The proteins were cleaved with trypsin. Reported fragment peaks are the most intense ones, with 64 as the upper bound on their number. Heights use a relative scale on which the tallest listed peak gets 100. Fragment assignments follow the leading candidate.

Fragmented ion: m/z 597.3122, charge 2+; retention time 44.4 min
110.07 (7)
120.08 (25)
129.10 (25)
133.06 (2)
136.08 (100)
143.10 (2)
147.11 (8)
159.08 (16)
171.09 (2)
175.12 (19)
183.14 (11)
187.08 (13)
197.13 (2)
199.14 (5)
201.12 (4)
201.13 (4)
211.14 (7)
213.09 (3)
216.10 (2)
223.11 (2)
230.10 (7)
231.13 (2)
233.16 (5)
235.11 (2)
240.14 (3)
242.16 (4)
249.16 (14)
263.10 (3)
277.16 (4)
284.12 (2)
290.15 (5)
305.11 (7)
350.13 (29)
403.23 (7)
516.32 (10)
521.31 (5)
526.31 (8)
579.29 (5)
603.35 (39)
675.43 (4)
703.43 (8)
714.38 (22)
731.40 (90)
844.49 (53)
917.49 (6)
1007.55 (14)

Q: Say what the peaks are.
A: 175.12 (y1), 290.15 (y2), 403.23 (y3), 516.32 (y4), 603.35 (y5), 731.40 (y6), 844.49 (y7), 1007.55 (y8), 350.13 (b3), 714.38 (y6-NH3), 159.08 (a2), 201.12 (internal SL), 216.10 (internal QS), 235.11 (internal AY), 249.16 (internal YI-CO), 277.16 (internal YI), 136.08 (imm. Y)

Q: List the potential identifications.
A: DAYIQSLIDR
Conf.: confident